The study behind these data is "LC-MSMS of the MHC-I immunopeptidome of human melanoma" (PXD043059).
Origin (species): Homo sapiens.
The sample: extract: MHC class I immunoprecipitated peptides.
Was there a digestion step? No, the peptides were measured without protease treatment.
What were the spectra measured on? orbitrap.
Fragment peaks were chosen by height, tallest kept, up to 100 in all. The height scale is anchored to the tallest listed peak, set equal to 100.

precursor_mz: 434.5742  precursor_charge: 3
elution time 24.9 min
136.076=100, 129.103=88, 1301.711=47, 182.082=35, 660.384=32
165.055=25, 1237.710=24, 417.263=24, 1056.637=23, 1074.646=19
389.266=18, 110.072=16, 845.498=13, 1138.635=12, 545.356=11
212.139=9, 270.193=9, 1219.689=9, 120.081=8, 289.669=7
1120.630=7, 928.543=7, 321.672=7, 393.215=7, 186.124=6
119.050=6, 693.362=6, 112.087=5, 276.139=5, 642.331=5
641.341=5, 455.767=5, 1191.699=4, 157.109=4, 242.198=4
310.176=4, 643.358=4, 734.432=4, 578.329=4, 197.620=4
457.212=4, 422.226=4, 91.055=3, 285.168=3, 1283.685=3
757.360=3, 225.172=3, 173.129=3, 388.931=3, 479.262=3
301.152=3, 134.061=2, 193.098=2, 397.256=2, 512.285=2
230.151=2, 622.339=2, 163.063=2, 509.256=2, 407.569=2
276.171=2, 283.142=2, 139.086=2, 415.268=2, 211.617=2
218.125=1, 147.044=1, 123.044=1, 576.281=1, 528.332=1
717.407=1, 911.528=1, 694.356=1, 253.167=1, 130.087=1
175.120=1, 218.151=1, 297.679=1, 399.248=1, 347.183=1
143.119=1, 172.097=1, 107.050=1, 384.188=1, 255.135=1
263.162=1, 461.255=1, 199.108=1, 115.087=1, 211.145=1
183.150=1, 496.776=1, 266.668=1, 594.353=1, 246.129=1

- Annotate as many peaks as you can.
  112.087	Imm-R-NH3
120.081	Imm-F
136.076	Imm-Y
182.082	y1
186.124	int. GK
242.198	a2
253.167	b2-NH3
270.193	b2
276.139	int. KM(ox)
276.171	int. FK
289.669	y5-CH4SO^2+
301.152	int. KDG
310.176	y2
321.672	y5^2+
389.266	a3
393.215	y3-CH4SO
399.248	b3-H2O
417.263	b3
457.212	y3
461.255	int. GKM(ox)K
496.776	b8^2+
528.332	b4-NH3
545.356	b4
578.329	y5-CH4SO
642.331	y5
643.358	b5-NH3
660.384	b5
693.362	y6-CH4SO
717.407	b6
757.360	y6
845.498	b7
928.543	b8-CH4SO
1056.637	b9-CH4SO
1120.630	b9
1301.711	precursor

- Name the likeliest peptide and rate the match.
  - RLFKDGKM(ox)KY (very high, 99%)

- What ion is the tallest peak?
  The identity of the m/z 136.076 peak is Imm-Y: the immonium ion of tyrosine.